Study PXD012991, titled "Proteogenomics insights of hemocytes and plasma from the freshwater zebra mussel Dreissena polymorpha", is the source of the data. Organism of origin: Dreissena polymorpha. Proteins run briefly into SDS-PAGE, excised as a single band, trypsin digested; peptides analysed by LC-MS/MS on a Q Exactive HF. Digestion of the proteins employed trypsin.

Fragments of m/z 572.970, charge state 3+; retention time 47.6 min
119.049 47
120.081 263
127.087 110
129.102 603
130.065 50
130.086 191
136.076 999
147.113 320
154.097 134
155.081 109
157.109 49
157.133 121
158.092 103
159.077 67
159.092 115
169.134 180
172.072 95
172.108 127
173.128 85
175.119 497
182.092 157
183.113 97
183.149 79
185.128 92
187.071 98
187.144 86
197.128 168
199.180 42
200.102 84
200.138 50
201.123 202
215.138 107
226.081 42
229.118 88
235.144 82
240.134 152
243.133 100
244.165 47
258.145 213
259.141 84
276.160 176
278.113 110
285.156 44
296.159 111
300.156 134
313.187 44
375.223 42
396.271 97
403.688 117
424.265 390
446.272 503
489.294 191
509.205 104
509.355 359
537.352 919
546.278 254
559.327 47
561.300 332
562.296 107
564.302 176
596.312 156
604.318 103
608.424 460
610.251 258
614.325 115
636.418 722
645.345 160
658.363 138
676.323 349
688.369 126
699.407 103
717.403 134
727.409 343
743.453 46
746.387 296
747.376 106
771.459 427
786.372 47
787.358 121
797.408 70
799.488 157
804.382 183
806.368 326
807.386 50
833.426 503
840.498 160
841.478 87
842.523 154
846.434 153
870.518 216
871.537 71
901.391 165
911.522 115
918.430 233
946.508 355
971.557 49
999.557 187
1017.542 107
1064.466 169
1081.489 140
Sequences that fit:
1. RQEVTLLAPVTSC[Carbamidomethyl]DK: 0.90
Modifications: carbamidomethylation on C13
Molecular formula: C72H125N21O25S
Calculated monoisotopic mass: 1715.8876 Da
Explained intensity: 15%
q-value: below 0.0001
Observed mass: 1715.888 Da
Order taken from the database: R1-T5, P9-V10, S12-D14
Peaks accounted for:
129.102 y(1)-H2O
130.086 y(1)-NH3
147.113 y(1)
403.688 y(7)++
509.205 y(4)
596.312 b(5)-H2O
610.251 y(5)
614.325 b(5)
727.409 b(6)
806.368 y(7)
840.498 b(7)
911.522 b(8)